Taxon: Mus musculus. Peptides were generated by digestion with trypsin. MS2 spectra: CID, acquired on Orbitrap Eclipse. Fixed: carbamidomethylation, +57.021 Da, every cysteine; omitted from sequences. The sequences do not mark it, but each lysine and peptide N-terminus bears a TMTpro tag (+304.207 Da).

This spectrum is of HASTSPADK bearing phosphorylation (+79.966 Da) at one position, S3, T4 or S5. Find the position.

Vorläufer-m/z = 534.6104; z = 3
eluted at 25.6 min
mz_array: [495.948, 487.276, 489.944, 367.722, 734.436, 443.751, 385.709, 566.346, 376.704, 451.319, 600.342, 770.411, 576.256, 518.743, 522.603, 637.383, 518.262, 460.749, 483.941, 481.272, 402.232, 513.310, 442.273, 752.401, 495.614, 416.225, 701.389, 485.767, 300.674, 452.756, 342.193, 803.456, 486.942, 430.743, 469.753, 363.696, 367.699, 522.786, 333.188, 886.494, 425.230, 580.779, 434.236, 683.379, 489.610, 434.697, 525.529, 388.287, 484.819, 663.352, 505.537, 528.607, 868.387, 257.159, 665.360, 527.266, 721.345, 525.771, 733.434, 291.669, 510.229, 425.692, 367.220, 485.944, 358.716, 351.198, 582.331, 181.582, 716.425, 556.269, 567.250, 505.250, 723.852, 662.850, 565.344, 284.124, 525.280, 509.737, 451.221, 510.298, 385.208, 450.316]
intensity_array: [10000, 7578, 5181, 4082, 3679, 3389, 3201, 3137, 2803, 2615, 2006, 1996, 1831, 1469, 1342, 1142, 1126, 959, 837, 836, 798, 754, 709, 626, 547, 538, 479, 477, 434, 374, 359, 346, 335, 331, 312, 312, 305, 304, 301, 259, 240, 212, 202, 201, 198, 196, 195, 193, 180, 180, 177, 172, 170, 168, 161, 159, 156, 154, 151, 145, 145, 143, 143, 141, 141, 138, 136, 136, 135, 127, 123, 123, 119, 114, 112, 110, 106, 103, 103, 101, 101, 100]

The assignment to S5 agrees with b(4)++ at 351.198, y(5)++ at 451.221 and b(4) at 701.389, while the assignment to T4 does not. The ions b(3)++ at 300.674, b(3) at 600.342 and b(4) at 701.389 fit S5 and not S3. S5 carries the modification: HASTS(+79.97)PADK.

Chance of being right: 99%
Annotated peaks: 367.722 y(4)++; 734.436 y(4); 385.709 b(5)-H3PO4++; 566.346 y(2); 451.319 y(1); 600.342 b(3); 770.411 b(5)-H3PO4; 576.256 b(8)++; 518.743 b(7)++; 637.383 y(3); 402.232 y(5)-H3PO4++; 513.310 b(2); 442.273 b(1); 701.389 b(4); 300.674 b(3)++; 452.756 y(6)-H3PO4++; 342.193 b(4)-H2O++; 803.456 y(5)-H3PO4; 469.753 b(7)-H3PO4++; 580.779 y(8)++; 434.236 b(6)-H3PO4++; 683.379 b(4)-H2O; 434.697 b(5)++; 528.607 precursor-H2O+++; 868.387 b(5); 257.159 b(2)++; 527.266 b(8)-H3PO4++; 291.669 b(3)-H2O++; 425.692 b(5)-H2O++; 358.716 y(4)-H2O++; 351.198 b(4)++; 582.331 b(3)-H2O; 716.425 y(4)-H2O; 567.250 b(8)-H2O++; 284.124 internal PAD; 509.737 b(7)-H2O++; 451.221 y(5)++